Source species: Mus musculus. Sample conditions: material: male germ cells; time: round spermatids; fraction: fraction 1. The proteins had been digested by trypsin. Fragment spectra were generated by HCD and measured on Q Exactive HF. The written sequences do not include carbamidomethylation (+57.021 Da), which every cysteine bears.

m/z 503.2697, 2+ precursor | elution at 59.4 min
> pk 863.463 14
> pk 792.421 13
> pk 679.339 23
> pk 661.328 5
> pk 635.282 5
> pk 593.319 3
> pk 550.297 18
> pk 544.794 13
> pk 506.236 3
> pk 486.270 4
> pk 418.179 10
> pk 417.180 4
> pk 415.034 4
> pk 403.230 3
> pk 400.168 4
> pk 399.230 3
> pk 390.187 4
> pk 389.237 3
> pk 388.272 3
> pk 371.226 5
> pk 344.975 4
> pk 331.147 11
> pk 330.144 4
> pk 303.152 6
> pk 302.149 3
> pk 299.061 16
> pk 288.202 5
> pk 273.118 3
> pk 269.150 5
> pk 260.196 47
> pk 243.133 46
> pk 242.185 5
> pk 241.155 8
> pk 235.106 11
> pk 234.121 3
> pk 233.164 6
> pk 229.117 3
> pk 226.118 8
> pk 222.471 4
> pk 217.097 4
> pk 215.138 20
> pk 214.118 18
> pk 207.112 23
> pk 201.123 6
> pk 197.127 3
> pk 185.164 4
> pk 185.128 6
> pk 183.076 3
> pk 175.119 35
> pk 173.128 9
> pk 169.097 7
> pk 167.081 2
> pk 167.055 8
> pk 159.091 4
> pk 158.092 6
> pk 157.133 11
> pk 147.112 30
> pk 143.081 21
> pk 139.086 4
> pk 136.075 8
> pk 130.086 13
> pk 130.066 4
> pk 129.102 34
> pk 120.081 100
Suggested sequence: AAALEFLN[Deamidated]R
Probability correct: 99%
Mods: deamidation on N8 | Elemental formula: C45H72N12O14 | Calculated mass: 1004.5291 Da | Precursor error: -4.2 ppm | Matched intensity: 36% | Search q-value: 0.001 | Source protein: Stress-induced-phosphoprotein 1 (Stip1, Q60864) | Position in protein: 79-87
Fragment ions:
> pk 863.463 14 = y7
> pk 792.421 13 = y6
> pk 679.339 23 = y5
> pk 661.328 5 = y5-H2O
> pk 635.282 5 = unassigned
> pk 593.319 3 = unassigned
> pk 550.297 18 = y4
> pk 544.794 13 = unassigned
> pk 506.236 3 = unassigned
> pk 486.270 4 = unassigned
> pk 418.179 10 = unassigned
> pk 417.180 4 = unassigned
> pk 415.034 4 = unassigned
> pk 403.230 3 = y3
> pk 400.168 4 = unassigned
> pk 399.230 3 = unassigned
> pk 390.187 4 = unassigned
> pk 389.237 3 = unassigned
> pk 388.272 3 = unassigned
> pk 371.226 5 = unassigned
> pk 344.975 4 = unassigned
> pk 331.147 11 = unassigned
> pk 330.144 4 = unassigned
> pk 303.152 6 = unassigned
> pk 302.149 3 = unassigned
> pk 299.061 16 = unassigned
> pk 288.202 5 = unassigned
> pk 273.118 3 = y2-NH3
> pk 269.150 5 = unassigned
> pk 260.196 47 = unassigned
> pk 243.133 46 = unassigned
> pk 242.185 5 = unassigned
> pk 241.155 8 = unassigned
> pk 235.106 11 = unassigned
> pk 234.121 3 = unassigned
> pk 233.164 6 = unassigned
> pk 229.117 3 = unassigned
> pk 226.118 8 = unassigned
> pk 222.471 4 = unassigned
> pk 217.097 4 = unassigned
> pk 215.138 20 = unassigned
> pk 214.118 18 = b3
> pk 207.112 23 = unassigned
> pk 201.123 6 = unassigned
> pk 197.127 3 = unassigned
> pk 185.164 4 = unassigned
> pk 185.128 6 = unassigned
> pk 183.076 3 = unassigned
> pk 175.119 35 = y1
> pk 173.128 9 = unassigned
> pk 169.097 7 = unassigned
> pk 167.081 2 = unassigned
> pk 167.055 8 = unassigned
> pk 159.091 4 = unassigned
> pk 158.092 6 = y1-NH3
> pk 157.133 11 = unassigned
> pk 147.112 30 = unassigned
> pk 143.081 21 = b2
> pk 139.086 4 = unassigned
> pk 136.075 8 = unassigned
> pk 130.086 13 = unassigned
> pk 130.066 4 = unassigned
> pk 129.102 34 = unassigned
> pk 120.081 100 = imm F